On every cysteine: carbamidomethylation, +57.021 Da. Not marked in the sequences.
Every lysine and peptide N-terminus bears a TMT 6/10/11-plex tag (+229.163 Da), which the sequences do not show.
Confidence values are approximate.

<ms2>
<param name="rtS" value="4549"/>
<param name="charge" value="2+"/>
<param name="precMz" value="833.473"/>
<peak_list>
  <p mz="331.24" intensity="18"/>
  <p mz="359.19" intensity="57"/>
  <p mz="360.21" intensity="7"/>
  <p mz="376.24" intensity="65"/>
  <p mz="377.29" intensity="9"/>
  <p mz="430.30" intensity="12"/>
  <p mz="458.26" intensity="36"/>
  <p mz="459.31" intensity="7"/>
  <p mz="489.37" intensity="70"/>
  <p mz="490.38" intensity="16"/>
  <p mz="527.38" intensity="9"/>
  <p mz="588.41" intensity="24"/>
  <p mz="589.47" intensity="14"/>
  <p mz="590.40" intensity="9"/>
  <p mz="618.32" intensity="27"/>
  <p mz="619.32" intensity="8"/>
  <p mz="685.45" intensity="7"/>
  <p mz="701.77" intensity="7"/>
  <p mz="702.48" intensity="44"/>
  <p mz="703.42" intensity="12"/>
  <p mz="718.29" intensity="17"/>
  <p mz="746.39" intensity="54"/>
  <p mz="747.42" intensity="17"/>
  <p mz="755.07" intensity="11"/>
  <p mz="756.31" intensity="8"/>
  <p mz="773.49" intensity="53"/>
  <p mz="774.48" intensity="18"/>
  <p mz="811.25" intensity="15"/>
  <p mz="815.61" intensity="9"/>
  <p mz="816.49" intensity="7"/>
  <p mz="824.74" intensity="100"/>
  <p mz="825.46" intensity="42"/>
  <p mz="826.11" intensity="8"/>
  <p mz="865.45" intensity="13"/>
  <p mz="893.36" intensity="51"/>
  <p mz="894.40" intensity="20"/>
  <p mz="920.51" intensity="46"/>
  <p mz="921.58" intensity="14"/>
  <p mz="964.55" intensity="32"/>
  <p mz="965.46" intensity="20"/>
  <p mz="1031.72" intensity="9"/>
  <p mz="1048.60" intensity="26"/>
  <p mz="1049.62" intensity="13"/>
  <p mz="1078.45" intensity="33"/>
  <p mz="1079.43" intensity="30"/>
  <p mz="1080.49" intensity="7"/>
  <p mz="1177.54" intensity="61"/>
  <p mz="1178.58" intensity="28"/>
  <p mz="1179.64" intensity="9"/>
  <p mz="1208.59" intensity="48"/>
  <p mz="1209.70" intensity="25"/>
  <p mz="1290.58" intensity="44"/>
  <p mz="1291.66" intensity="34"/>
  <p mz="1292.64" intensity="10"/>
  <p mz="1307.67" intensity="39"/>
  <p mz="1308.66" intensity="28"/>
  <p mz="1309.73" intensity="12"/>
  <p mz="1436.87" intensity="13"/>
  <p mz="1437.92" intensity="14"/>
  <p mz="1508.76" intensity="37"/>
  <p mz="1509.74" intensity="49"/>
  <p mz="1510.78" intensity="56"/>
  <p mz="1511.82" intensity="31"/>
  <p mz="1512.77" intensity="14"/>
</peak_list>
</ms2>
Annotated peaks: 331.24 (a1) | 359.19 (b1) | 360.21 (b1 isotope) | 376.24 (y1) | 377.29 (y1 isotope) | 430.30 (a2) | 458.26 (b2) | 459.31 (b2 isotope) | 489.37 (y2) | 490.38 (y2 isotope) | 588.41 (y3) | 618.32 (b3) | 619.32 (b3 isotope) | 685.45 (y4-NH3) | 702.48 (y4) | 703.42 (y4 isotope) | 718.29 (a4) | 746.39 (b4) | 747.42 (b4 isotope) | 773.49 (y5) | 774.48 (y5 isotope) | 824.74 (precursor-H2O++) | 825.46 (precursor-NH3++) | 865.45 (a5) | 893.36 (b5) | 894.40 (b5 isotope) | 920.51 (y6) | 921.58 (y6 isotope) | 964.55 (b6) | 965.46 (b6 isotope) | 1048.60 (y7) | 1049.62 (y7 isotope) | 1078.45 (b7) | 1177.54 (b8) | 1178.58 (b8 isotope) | 1208.59 (y8) | 1209.70 (y8 isotope) | 1290.58 (b9) | 1291.66 (b9 isotope) | 1307.67 (y9) | 1308.66 (y9 isotope)
Ranking:
1) EVCQFANVLK, probability 0.99
Chemical formula: C69[13C]8H126N16[15N]2O20S | Share of listed intensity explained: 77% | Bond coverage: 9 of 9 | Neutral mass: 1664.931 Da | Order taken from the database: none

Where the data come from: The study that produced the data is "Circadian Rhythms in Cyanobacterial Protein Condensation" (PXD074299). Biological source: Synechococcus elongatus PCC 7942 = FACHB-805. The study asks how the circadian clock controls glycogen metabolism in the cyanobacterium Synechococcus elongatus PCC 7942, focusing on rhythmic condensation of glycogen synthase GlgA. Cells collected at dawn and dusk were separated into insoluble pellet and soluble supernatant fractions, and their proteomes were compared by TMT-labelled quantitative proteomics. The sample: strain: PCC 7942; time: dusk; extract: insoluble pellet fraction. enzyme=trypsin. Fragmentation was carried out by CID, with Orbitrap Fusion Lumos as the instrument. Low-resolution MS/MS; allow 0.5 m/z on fragment masses.